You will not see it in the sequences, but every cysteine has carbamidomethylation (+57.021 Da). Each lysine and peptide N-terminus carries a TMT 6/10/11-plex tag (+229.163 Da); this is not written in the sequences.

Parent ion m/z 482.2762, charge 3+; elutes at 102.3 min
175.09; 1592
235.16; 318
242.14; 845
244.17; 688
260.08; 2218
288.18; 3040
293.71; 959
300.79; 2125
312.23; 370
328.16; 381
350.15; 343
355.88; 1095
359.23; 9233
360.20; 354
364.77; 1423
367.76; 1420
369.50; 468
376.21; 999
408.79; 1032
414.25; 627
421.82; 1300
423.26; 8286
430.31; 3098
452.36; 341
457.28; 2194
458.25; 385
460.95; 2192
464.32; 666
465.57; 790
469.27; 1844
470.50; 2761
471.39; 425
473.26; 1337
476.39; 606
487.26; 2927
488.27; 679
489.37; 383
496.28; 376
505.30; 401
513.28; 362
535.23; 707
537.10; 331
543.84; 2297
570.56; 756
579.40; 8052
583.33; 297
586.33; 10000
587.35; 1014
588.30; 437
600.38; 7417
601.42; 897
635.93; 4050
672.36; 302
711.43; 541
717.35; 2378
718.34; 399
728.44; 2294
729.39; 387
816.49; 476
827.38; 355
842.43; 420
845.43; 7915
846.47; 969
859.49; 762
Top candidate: NIEMQLQAIR
Est. probability: 99%
Modified residues: only the fixed ones | Chemical formula: C59[13C]4H110N17[15N]O18S | Bonds covered: 8 of 9 | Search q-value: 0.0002 | Protein's organism: Homo sapiens | Residues whose order the peaks leave open: N1-I2
Marked peaks:
m/z 175.09: y1
m/z 244.17: y4++
m/z 288.18: y2
m/z 293.71: b3++
m/z 300.79: y5++
m/z 359.23: y3
m/z 360.20: y3 13C
m/z 364.77: y6++
m/z 414.25: b5-H2O++
m/z 423.26: b5++
m/z 430.31: y7++
m/z 457.28: b2
m/z 458.25: b2 13C
m/z 469.27: y4-H2O
m/z 487.26: y4
m/z 488.27: y4 13C
m/z 543.84: b7++
m/z 579.40: b8++
m/z 583.33: y5-NH3
m/z 586.33: b3
m/z 587.35: b3 13C
m/z 600.38: y5
m/z 601.42: y5 13C
m/z 635.93: b9++
m/z 711.43: y6-NH3
m/z 717.35: b4
m/z 718.34: b4 13C
m/z 728.44: y6
m/z 729.39: y6 13C
m/z 827.38: b5-H2O
m/z 842.43: y7-NH3
m/z 845.43: b5
m/z 846.47: b5 13C
m/z 859.49: y7

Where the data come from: The sample was sourced from Homo sapiens. Sample conditions: run type: fraction series; strain: Jurkat; material: cells; health: T-cell acute lymphoblastic leukemia cell line; time: 4 hours; tmt channels: vehicle (DMSO) x3, ALV1 1 µM, ALV2 1 µM; fraction: 5. Protease used: trypsin. Spectra from Orbitrap Fusion Lumos, fragmentation method CID. The fragment scans are low resolution (about ±0.5 m/z).